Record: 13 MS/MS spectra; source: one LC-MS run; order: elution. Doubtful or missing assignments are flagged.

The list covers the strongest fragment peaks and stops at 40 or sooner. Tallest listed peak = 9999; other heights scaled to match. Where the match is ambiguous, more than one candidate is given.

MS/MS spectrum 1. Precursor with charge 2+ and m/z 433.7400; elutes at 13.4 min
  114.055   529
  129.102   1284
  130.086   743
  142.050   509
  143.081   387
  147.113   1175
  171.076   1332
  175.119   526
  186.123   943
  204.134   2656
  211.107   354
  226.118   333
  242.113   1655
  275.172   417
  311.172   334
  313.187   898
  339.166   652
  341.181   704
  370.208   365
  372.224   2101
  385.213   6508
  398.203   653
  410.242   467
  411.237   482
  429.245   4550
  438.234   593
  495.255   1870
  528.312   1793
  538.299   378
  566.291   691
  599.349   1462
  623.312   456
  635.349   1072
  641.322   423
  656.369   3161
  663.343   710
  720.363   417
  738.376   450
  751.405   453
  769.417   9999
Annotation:
m/z 147.11: y1
m/z 204.13: y2
m/z 275.17: y3
m/z 663.34: b8
m/z 720.36: b9
m/z 129.10: y1-18
m/z 130.09: y1-17
m/z 186.12: y2-18
m/z 635.35: a8
Top hit: [Acetyl]-VAPPGGAAGK
Conf.: 55%
Next best: other, probability 45%

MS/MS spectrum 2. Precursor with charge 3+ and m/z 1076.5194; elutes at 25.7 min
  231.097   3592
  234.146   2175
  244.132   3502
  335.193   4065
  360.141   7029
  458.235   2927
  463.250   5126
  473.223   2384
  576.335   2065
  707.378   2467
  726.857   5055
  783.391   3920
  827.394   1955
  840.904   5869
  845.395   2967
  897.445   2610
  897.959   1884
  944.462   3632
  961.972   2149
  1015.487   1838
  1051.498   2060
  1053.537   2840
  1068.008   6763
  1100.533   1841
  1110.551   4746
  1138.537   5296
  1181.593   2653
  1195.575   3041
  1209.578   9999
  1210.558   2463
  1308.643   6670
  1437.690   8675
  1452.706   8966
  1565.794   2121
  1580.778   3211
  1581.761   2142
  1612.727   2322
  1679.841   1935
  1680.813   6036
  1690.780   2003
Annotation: no ion series assigned
Top hit: none found

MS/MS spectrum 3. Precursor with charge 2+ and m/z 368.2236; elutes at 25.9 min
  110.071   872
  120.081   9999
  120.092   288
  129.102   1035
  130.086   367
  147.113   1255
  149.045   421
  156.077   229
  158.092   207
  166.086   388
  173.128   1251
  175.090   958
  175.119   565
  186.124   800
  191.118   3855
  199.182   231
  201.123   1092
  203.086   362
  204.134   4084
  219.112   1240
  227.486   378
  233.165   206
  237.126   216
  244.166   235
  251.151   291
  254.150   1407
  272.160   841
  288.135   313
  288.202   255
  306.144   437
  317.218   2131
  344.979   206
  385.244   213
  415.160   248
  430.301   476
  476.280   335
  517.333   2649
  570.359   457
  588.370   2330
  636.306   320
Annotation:
m/z 147.11: y1
m/z 204.13: y2
m/z 317.22: y3
m/z 430.30: y4
m/z 517.33: y5
m/z 588.37: y6
m/z 219.11: b2
m/z 306.14: b3
m/z 129.10: y1-18
m/z 130.09: y1-17
m/z 186.12: y2-18
m/z 570.36: y6-18
m/z 288.14: b3-18
m/z 191.12: a2
m/z 173.13: int(SL-28)
m/z 201.12: int(SL)
m/z 254.15: int(ASL-18)
m/z 272.16: int(ASL)
m/z 385.24: int(ASLI)
m/z 120.08: F immonium
Top hit: FASLIGK
Conf.: 95%

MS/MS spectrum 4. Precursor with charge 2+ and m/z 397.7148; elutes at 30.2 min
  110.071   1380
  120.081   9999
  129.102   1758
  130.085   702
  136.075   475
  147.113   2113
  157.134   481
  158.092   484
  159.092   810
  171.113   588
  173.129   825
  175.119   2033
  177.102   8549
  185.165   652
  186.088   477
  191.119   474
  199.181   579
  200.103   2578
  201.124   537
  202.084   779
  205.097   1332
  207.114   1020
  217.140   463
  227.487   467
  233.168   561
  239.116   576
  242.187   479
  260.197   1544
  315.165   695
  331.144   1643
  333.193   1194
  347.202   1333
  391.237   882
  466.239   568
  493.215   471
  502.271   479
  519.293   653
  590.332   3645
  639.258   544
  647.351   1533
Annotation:
m/z 147.11: y1
m/z 519.29: y4
m/z 590.33: y5
m/z 647.35: y6
m/z 205.10: b2
m/z 129.10: y1-18
m/z 130.09: y1-17
m/z 502.27: y4-17
m/z 177.10: a2
m/z 120.08: F immonium
Top hit: FGAESRK
Conf.: 60%
Next best: other, probability 40%

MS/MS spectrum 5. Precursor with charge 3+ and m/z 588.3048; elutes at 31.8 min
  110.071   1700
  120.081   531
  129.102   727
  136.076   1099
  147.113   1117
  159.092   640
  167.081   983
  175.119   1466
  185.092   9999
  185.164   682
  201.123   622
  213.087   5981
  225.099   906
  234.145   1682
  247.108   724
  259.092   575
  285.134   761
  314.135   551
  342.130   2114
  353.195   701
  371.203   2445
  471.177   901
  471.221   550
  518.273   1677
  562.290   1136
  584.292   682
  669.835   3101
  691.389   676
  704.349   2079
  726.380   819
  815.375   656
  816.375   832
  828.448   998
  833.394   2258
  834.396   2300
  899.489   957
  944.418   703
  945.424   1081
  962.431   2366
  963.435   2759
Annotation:
m/z 175.12: y1
m/z 691.39: y5
m/z 828.45: y6
m/z 899.49: y7
m/z 562.29: y9^2
m/z 669.84: y11^2
m/z 726.38: y12^2
m/z 110.07: H immonium
m/z 120.08: F immonium
Top hit: [Gln->pyro-Glu]-QSLLSQSHAHQQFLR
Conf.: 99%

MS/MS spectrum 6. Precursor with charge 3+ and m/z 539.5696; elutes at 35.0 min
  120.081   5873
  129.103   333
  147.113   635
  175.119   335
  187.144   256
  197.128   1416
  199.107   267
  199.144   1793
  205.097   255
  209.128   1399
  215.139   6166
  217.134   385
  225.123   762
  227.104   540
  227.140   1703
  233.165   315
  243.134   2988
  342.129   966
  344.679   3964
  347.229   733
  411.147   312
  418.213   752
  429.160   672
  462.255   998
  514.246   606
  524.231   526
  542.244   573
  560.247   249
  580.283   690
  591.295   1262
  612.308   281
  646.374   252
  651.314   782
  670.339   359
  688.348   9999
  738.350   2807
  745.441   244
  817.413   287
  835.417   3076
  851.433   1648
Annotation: no ion series assigned
Top hit: not identified
A peptide near this m/z would explain some peaks: ELFPEDSLK (2+, m/z 539.28): y1 147.11, b2 243.13, y3 347.23, y4 462.26, y5 591.30, y6 688.35, y7 835.42

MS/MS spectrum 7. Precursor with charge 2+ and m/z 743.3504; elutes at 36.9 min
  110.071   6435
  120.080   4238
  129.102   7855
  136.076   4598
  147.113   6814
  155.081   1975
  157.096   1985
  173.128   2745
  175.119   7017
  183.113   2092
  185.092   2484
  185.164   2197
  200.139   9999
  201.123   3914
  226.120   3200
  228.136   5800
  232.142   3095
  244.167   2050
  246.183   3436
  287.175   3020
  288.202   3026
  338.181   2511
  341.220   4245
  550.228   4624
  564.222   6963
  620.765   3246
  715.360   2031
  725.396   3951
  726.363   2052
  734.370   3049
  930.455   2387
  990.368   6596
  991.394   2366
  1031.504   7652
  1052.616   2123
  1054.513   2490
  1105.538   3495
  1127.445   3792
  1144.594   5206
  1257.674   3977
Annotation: no ion series assigned
Top hit: no peptide assigned

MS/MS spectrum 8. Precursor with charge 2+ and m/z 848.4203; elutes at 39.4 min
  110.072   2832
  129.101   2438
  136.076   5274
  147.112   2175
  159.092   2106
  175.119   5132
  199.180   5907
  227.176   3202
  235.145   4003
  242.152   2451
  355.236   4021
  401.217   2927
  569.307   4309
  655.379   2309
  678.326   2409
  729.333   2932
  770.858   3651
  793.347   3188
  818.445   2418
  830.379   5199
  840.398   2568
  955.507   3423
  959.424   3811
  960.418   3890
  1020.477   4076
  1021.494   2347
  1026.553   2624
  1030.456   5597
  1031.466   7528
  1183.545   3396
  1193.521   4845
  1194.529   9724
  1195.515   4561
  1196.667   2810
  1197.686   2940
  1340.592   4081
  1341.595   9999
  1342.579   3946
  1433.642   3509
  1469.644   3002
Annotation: no ion series assigned
Top hit: unknown
A peptide near this m/z would explain some peaks: LLQFYAETC[Carbamidomethyl]PAPER (2+, m/z 847.91): y1 175.12, b2 227.18, b3 355.24, y3 401.22, y5 569.31, y6 729.33, y7 830.38, y8 959.42, y9 1030.46, y10 1193.52, y11 1340.59

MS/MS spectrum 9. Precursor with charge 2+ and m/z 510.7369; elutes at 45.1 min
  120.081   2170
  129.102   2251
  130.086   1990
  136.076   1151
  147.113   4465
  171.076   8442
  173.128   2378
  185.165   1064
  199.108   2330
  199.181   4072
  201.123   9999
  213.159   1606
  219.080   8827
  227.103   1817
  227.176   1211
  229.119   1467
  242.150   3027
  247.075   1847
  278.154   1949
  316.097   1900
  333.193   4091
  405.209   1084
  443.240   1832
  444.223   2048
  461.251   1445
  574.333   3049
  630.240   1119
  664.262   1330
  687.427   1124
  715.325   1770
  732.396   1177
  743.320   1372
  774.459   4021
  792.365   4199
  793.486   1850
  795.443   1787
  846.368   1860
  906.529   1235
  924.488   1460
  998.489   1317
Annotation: no ion series assigned
Top hit: no confident match

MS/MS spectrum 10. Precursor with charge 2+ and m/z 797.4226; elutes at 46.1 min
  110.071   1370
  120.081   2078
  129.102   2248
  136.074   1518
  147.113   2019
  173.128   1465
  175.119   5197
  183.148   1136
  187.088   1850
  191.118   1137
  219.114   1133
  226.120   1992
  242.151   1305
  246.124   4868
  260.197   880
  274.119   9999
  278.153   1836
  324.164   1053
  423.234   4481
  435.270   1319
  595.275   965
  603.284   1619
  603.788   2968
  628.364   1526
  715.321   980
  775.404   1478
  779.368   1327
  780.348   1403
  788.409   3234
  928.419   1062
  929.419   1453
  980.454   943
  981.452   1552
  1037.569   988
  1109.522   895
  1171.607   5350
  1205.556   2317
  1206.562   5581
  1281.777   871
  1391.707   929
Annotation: no ion series assigned
Top hit: unassigned

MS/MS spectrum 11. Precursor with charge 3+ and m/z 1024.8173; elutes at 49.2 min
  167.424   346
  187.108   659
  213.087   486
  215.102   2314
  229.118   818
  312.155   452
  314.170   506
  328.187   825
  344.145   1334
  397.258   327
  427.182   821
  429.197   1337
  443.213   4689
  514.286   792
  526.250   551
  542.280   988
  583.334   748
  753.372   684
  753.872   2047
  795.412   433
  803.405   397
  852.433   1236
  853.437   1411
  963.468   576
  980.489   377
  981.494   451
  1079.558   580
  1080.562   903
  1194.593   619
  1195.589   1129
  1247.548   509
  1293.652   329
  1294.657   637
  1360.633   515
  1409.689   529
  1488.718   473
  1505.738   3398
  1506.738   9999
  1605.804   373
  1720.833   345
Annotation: no ion series assigned
Top hit: unknown

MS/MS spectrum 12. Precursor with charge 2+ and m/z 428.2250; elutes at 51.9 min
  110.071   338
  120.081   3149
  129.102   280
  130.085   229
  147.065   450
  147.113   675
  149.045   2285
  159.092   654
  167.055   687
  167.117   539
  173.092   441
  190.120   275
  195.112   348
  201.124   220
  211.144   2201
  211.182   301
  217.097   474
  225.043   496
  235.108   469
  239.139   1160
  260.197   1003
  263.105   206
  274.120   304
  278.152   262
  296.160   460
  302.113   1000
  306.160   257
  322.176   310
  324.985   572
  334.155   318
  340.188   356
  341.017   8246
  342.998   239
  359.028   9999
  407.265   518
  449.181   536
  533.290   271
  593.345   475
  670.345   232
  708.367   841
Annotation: no ion series assigned
Top hit: no reliable match

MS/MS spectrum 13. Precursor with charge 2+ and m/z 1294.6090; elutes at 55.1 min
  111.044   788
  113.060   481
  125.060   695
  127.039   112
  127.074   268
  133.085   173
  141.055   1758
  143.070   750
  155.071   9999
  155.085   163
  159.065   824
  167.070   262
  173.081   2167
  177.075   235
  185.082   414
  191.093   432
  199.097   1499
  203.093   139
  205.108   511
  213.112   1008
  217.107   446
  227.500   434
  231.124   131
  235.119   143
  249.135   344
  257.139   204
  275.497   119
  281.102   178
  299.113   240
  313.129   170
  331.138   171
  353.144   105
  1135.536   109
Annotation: no ion series assigned
Top hit: no peptide assigned

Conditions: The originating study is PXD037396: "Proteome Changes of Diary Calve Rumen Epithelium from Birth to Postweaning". Species: Bos taurus. Proteins were subjected to digestion with trypsin. Fragment spectra were generated by HCD and measured on Q Exactive HF.